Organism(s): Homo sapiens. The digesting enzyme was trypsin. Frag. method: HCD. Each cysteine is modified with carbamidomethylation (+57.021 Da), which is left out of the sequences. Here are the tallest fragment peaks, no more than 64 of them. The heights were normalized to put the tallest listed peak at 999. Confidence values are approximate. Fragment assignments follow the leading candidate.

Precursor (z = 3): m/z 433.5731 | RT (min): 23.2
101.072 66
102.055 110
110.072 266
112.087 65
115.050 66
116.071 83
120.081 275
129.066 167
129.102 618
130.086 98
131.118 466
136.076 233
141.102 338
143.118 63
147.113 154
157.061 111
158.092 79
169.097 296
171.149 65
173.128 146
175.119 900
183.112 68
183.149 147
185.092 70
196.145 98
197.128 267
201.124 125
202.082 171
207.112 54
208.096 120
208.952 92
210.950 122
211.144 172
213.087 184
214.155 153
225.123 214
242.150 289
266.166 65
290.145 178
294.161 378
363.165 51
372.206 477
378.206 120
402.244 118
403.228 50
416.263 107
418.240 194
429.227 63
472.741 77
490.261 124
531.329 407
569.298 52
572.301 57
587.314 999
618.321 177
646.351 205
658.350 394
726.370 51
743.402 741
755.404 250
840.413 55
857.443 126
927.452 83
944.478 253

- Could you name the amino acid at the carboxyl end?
  The residue is arginine (R).

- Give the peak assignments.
  Q immonium = 101.072 | R-NH3 immonium = 112.087 | y1-NH3+ = 158.092 | y1+ = 175.119 | a2+ = 214.155 | b2-NH3+ = 225.123 | b2+ = 242.150 | y4++ = 266.166 | y2+ = 290.145 | y6++ = 372.206 | y3+ = 418.240 | y7++ = 429.227 | y8++ = 472.741 | y4+ = 531.329 | y5+ = 646.351 | y6-NH3+ = 726.370 | y6+ = 743.402 | y7-NH3+ = 840.413 | y7+ = 857.443 | y8-NH3+ = 927.452 | y8+ = 944.478

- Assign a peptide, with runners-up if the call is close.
  - LQISNPDLKDR	99%